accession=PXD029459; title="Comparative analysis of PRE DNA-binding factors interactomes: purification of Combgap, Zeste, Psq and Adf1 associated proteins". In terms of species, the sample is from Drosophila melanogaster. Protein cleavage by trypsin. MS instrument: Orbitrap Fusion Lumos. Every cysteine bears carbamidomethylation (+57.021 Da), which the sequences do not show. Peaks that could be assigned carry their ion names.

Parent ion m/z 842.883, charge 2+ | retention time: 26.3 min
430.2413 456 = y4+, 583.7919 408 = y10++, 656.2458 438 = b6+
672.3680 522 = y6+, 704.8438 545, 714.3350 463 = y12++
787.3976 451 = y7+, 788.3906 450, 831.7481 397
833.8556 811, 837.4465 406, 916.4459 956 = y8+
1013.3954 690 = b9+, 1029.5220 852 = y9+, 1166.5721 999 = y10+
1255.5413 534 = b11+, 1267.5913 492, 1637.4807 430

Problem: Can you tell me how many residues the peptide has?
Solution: Peptide length = 15 residues.

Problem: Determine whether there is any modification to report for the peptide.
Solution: None to report.

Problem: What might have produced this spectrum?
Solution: GAECTHLEDIEAPSR
Confidence: 99%
Other possibilities: -

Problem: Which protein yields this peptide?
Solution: LD08056p (sip2, Q7KTL5), residues 164 to 178 (other genes whose proteins hold it: 2).

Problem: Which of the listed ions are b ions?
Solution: b6, b9 and b11.

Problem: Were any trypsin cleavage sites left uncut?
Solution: It has none.

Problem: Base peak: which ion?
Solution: At m/z 1166.5721: y10+, corresponding to the last 10 residues (HLEDIEAPSR), charge 1+.